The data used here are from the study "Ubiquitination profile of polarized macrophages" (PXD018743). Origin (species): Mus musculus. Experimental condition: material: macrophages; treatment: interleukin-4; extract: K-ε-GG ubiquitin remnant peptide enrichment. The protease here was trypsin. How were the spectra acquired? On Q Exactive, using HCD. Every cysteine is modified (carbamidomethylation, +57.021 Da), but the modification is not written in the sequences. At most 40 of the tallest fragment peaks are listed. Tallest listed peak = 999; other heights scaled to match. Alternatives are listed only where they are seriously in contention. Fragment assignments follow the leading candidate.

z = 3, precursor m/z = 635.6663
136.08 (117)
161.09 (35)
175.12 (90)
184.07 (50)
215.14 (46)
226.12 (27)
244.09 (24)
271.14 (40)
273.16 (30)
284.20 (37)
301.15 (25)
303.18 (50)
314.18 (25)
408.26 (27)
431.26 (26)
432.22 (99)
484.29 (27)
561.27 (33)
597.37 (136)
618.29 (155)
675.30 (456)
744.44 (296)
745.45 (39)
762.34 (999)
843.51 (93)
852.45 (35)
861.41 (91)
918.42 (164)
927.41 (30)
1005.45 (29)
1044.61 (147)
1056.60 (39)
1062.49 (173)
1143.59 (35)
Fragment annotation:
| m/z | ion |
|---|---|
| 175.12 | y1 |
| 244.09 | GGE internal |
| 284.20 | GIL internal |
| 303.18 | y3 |
| 314.18 | b2 |
| 431.26 | GILF internal |
| 432.22 | y4 |
| 484.29 | b4 |
| 561.27 | y5 |
| 597.37 | b5 |
| 618.29 | y6 |
| 675.30 | y7 |
| 744.44 | b6 |
| 762.34 | y8 |
| 843.51 | b7 |
| 861.41 | y9 |
| 918.42 | y10 |
| 1005.45 | y11 |
| 1062.49 | y12 |
Peptide: AK(+114.04)GILFVGSGVSGGEEGAR
Estimated confidence: 99%
PTMs: a diglycine remnant of ubiquitin on K2 | Mass error: +1.0 ppm | Share of listed intensity explained: 81% | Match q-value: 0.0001 | Protein match: 6-phosphogluconate dehydrogenase, decarboxylating (Pgd, Q9DCD0) | Taxon: Mus musculus | Observed mass: 1903.977 Da